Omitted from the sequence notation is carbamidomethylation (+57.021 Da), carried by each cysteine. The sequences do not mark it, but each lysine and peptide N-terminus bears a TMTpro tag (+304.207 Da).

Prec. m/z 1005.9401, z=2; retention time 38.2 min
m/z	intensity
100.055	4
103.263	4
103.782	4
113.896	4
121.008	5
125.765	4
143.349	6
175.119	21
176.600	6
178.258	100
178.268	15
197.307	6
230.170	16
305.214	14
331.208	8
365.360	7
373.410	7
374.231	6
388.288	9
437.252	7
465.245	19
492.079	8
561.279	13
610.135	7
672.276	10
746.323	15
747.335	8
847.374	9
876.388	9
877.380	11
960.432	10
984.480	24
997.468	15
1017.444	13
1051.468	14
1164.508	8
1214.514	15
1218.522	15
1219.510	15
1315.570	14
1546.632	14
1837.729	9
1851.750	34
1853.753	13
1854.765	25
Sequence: CACTYGFTGPQCER [0.90]
Mods: only the fixed ones
Error: -3.1 ppm
Cleavages seen: 8 of 13
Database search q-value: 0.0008
Organism: Mus musculus
Precursor neutral mass: 2009.866 Da
Interpreted peaks:
175.119,y1
305.214,tag ion
437.252,a1
465.245,b1
672.276,y5-17
746.323,y6
847.374,y7
960.432,b5
1017.444,b6
1051.468,y9
1164.508,b7
1214.514,y10
1315.570,y11
1546.632,y13

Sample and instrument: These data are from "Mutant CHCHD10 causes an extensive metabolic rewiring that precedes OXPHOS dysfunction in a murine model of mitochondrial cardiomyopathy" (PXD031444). This one is from Mus musculus. Conditions of this sample: material: heart. Digest: trypsin. Spectra were recorded on Orbitrap Fusion Lumos using HCD fragmentation.